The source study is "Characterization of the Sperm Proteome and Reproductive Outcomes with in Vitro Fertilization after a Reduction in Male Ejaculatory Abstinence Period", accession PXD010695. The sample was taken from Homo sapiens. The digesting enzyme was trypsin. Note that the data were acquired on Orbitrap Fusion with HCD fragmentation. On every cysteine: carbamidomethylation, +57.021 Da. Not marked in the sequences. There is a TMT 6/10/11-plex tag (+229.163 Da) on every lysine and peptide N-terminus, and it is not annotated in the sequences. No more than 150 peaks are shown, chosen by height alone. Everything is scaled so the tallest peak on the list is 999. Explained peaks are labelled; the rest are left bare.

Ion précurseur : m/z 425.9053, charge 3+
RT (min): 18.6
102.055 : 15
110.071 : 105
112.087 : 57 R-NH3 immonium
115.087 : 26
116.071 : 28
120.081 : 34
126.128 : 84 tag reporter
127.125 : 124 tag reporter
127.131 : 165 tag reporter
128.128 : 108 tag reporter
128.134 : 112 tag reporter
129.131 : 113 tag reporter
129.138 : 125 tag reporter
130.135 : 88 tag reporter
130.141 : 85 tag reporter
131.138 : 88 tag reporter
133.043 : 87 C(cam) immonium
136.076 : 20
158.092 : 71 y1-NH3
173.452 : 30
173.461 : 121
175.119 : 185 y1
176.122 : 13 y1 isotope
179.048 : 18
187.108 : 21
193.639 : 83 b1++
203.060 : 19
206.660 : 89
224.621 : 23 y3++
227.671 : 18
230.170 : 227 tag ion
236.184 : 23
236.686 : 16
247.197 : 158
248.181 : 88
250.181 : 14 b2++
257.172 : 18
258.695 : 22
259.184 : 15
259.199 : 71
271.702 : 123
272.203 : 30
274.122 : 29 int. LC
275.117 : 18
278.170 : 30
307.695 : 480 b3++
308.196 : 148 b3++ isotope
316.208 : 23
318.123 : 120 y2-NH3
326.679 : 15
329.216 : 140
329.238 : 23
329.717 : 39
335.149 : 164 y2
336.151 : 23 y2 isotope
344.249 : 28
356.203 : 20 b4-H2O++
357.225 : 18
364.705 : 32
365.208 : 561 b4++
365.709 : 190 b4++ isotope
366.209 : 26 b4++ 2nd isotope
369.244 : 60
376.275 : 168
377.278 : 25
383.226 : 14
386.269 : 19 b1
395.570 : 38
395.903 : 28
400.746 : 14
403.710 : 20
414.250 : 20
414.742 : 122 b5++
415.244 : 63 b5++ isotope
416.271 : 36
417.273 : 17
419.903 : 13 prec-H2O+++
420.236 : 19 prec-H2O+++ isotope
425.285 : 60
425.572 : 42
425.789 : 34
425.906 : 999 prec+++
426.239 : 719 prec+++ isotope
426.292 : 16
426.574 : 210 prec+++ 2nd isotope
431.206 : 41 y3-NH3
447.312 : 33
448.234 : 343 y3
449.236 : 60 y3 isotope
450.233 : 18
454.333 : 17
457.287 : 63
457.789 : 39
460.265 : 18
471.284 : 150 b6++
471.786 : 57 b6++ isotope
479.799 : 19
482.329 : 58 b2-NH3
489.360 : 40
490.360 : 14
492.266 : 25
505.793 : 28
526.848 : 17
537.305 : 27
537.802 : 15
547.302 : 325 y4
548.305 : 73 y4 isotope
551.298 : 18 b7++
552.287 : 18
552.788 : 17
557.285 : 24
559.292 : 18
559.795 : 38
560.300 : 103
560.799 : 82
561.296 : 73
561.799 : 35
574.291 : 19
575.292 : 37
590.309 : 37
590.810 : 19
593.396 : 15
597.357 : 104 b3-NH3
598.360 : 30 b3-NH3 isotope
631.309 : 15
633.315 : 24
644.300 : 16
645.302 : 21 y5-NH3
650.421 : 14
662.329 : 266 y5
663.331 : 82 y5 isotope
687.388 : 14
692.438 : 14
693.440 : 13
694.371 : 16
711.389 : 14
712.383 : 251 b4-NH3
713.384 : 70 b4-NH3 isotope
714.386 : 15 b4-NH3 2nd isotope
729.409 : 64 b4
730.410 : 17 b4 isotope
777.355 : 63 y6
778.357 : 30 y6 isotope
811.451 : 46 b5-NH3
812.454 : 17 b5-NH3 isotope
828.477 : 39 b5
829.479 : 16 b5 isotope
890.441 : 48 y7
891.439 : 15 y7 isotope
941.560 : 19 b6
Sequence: RIDDVLCR [very high]
PTMs: only the fixed ones; Calculated monoisotopic mass: 1274.6968 Da; Cleavages seen: 7 of 7; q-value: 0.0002; Source protein: Dynein axonemal heavy chain 10 (DNAH10, Q8IVF4); Residues: 501-508; Organism: Homo sapiens